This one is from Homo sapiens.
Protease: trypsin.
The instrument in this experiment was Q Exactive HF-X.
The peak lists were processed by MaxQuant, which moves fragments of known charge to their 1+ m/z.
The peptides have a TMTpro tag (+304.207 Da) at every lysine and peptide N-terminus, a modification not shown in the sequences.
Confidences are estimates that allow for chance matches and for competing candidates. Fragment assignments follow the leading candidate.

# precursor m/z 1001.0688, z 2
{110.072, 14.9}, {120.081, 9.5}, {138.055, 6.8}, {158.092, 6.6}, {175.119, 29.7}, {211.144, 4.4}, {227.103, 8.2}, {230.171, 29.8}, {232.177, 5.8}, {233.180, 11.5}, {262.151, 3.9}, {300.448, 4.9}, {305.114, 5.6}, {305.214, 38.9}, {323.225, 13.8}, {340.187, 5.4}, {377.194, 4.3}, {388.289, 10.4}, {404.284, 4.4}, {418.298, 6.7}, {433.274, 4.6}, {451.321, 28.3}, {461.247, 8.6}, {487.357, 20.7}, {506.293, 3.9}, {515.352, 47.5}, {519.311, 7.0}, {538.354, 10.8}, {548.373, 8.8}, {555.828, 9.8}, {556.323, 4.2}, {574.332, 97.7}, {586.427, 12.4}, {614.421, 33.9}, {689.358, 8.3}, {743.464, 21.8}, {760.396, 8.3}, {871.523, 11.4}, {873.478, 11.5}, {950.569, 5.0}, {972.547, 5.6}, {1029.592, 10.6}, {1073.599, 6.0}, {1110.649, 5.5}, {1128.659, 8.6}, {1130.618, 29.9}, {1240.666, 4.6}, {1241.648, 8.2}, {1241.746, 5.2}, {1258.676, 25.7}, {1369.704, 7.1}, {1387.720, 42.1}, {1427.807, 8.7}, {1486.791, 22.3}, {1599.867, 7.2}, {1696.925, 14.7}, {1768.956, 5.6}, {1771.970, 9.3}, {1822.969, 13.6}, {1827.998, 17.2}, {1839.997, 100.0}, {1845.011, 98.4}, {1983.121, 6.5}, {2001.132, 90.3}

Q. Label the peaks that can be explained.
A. y(1)-NH3 = 158.092; y(1) = 175.119; y(2) = 262.151; whole tag = 305.214; y(4) = 461.247; a(2) = 487.357; b(2) = 515.352; y(5)-H2O = 556.323; y(5) = 574.332; a(3) = 586.427; b(3) = 614.421; y(6) = 689.358; b(4) = 743.464; y(7) = 760.396; b(5) = 871.523; y(8) = 873.478; y(9) = 972.547; b(7) = 1029.592; y(10) = 1073.599; b(8)-H2O = 1110.649; b(8) = 1128.659; y(11) = 1130.618; y(12)-H2O = 1240.666; y(12)-NH3 = 1241.648; b(9) = 1241.746; y(12) = 1258.676; y(13)-H2O = 1369.704; y(13) = 1387.720; b(11) = 1427.807; y(14) = 1486.791; y(15) = 1599.867; precursor = 2001.132

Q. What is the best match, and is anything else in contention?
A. PLVEQGTVLADIAQSR
Conf.: very strong

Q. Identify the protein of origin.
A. Acyl-CoA dehydrogenase family member 10 (ACAD10, Q6JQN1), residues 949 to 964.

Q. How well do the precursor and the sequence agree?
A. The mass error is +0.2 ppm, as the calculated m/z is 1001.0686.